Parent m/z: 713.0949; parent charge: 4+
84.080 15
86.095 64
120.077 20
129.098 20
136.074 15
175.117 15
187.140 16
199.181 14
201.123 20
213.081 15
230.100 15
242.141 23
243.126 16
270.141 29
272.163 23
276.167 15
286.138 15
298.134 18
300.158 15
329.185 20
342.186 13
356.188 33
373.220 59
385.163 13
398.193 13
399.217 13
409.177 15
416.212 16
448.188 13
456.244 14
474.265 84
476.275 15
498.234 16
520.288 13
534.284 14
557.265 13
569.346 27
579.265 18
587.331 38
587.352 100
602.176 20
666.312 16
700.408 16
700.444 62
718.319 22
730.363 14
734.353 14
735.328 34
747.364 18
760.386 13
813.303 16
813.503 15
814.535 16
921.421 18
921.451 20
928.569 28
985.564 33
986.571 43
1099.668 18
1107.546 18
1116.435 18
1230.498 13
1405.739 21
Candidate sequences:
* SSLQYSSPAPDGC(cam)GDQTLGDLLLTPTR: 90%
Mods: carbamidomethylation on C13
Matched intensity: 46%
Source protein: Trifunctional purine biosynthetic protein adenosine-3 (GART, P22102)
Order not fixed by the main ion series: S1-Q4, Y5-S6, S7-A9, P10-L18, G19-L21
Peaks accounted for:
86.10 → imm. L/I
136.07 → imm. Y
175.12 → y1
201.12 → internal-SL
270.14 → b3-18
276.17 → y2
286.14 → internal-LGD
300.16 → internal-TPT
356.19 → y3-17
373.22 → y3
416.21 → b4
474.27 → y4
569.35 → y5-18
587.35 → y5
666.31 → b6
700.44 → y6
735.33 → b7-18
921.42 → b9
985.56 → y9

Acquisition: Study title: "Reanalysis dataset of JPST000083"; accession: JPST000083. The biological source of the sample is Homo sapiens. Sample conditions: strain: 414C2 induced pluripotent stem cell line; material: cells. Protein digestion was performed with trypsin. Instrument for these spectra: TripleTOF 5600.